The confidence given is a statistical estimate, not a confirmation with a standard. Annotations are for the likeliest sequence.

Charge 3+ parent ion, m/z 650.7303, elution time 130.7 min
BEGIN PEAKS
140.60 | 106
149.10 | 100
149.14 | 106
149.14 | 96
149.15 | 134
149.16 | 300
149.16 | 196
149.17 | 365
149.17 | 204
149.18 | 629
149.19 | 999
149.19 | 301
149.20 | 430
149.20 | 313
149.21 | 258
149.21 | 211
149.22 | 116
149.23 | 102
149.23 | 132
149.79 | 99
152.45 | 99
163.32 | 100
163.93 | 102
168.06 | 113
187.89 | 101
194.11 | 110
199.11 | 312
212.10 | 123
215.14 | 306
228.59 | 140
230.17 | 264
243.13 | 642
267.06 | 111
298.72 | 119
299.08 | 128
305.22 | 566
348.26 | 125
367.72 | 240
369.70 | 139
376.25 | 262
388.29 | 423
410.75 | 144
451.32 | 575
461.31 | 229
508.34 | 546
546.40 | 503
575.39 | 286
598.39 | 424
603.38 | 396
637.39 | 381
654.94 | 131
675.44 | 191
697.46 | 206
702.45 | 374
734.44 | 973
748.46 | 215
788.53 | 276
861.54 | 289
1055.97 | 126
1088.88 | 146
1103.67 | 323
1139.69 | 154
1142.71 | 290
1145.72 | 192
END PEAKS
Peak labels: y1 451.32; y2 508.34; y3 637.39; y4 734.44; y4++ 367.72; b2 243.13; b4 788.53; b7 1103.67; a2 215.14; internal EIK(tmtpro) 675.44; internal K(tmtpro)LSD 748.46; intact tag 305.22
Rank 1: IEIK(tmtpro)LSDIPEGK(tmtpro), almost certain, 99%
Formula: C76[13C]14H154N16[15N]4O26 | Precursor mass error: -0.2 ppm | Explained intensity: 31% | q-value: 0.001 | From protein: Cytochrome b-c1 complex subunit Rieske, mitochondrial (Uqcrfs1, Q9CR68) | Position in protein: 152-163 | Species: Mus musculus | Neutral mass: 1949.169 Da | Order taken from the database: I1-E2, I3-K4, L5-D7

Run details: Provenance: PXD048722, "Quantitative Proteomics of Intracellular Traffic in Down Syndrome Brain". In terms of species, the sample is from Mus musculus. Sample details: strain: Ts65Dn x B6C3F1 offspring; material: cerebral cortex synaptic fraction; extract: Triton-insoluble synaptic fraction. Cleaved with trypsin. Acquisition was done on Orbitrap Fusion.